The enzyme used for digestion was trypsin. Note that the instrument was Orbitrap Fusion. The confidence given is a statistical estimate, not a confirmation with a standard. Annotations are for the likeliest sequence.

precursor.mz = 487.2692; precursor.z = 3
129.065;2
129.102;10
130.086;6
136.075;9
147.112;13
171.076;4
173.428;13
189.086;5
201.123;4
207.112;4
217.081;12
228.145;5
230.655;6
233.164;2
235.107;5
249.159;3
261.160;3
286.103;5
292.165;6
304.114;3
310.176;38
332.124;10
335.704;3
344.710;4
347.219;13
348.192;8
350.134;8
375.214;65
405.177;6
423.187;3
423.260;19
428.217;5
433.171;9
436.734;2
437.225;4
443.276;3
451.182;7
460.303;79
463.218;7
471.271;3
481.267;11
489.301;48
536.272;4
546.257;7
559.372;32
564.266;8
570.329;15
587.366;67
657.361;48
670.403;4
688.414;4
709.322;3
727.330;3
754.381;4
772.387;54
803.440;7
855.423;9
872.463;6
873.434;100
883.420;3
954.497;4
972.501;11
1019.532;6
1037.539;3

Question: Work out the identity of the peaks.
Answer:
m/z 147.112: y1
m/z 310.176: y2
m/z 423.260: y3
m/z 570.329: y4
m/z 657.361: y5
m/z 772.387: y6
m/z 873.434: y7
m/z 437.225: y7^2
m/z 972.501: y8
m/z 228.145: b2
m/z 375.214: b3
m/z 587.366: b5
m/z 688.414: b6
m/z 344.710: b6^2
m/z 803.440: b7
m/z 1037.539: b9
m/z 129.102: y1-18
m/z 130.086: y1-17
m/z 292.165: y2-18
m/z 754.381: y6-18
m/z 855.423: y7-18
m/z 428.217: y7-18^2
m/z 954.497: y8-18
m/z 471.271: b4-17
m/z 670.403: b6-18
m/z 335.704: b6-18^2
m/z 872.463: b8-18
m/z 436.734: b8-18^2
m/z 1019.532: b9-18
m/z 347.219: a3
m/z 559.372: a5
m/z 481.267: parent-18^3
m/z 189.086: int. TD-28
m/z 201.123: int. VT
m/z 207.112: int. SF-28
m/z 217.081: int. TD
m/z 233.164: int. FI-28
m/z 235.107: int. SF
m/z 261.160: int. FI
m/z 286.103: int. TDS-18
m/z 304.114: int. TDS
m/z 332.124: int. DSF-18
m/z 348.192: int. SFL
m/z 350.134: int. DSF
m/z 451.182: int. TDSF
m/z 463.218: int. DSFL
m/z 136.075: Y immonium

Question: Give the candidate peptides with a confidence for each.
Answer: RAFIVTDSFLYK (confident)

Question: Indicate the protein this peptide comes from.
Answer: Aldehyde-alcohol dehydrogenase (adhE, A0A3E2V859, Enterocloster citroniae), residues 489 to 500; number of other genes with the same peptide: 2.